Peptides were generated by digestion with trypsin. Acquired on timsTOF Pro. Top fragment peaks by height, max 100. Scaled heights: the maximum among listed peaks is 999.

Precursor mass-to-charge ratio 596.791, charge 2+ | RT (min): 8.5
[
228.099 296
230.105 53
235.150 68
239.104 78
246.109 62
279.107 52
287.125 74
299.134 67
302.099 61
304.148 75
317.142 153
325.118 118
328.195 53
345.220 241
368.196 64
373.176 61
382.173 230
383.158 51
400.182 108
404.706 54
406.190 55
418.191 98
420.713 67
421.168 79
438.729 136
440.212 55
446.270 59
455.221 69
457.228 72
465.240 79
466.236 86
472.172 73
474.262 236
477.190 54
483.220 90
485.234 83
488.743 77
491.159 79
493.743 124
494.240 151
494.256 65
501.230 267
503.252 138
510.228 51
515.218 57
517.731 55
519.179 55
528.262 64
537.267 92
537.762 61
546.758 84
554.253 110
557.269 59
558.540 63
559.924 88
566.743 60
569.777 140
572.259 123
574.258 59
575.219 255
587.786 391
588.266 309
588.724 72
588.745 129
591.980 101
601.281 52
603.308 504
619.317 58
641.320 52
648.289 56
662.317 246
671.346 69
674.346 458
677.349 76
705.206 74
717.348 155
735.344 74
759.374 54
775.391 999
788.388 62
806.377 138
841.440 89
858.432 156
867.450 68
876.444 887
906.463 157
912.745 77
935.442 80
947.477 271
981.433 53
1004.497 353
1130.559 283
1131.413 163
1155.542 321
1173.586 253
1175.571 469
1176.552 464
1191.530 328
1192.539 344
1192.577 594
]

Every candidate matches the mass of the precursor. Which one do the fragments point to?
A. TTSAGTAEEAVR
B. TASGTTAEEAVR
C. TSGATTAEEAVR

C, peptide TSGATTAEEAVR. Matches (b and y ions) = 6 for A, 9 for B and 12 for C.

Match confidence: firm, 99%
Assigned peaks: 228.10: b3-H2O; 246.11: b3; 299.13: b4-H2O; 317.14: b4; 328.20: y3-NH3; 345.22: y3; 400.18: b5-H2O; 418.19: b5; 438.73: y8 2+; 465.24: y9-H2O 2+; 474.26: y4; 493.74: y10-H2O 2+; 494.24: y10-NH3 2+; 501.23: b6-H2O; 537.27: y11-H2O 2+; 537.76: y11-NH3 2+; 572.26: b7-H2O; 587.79: precursor-H2O 2+; 603.31: y5; 674.35: y6; 775.39: y7; 858.43: y8-H2O; 876.44: y8; 947.48: y9; 1004.50: y10; 1192.58: precursor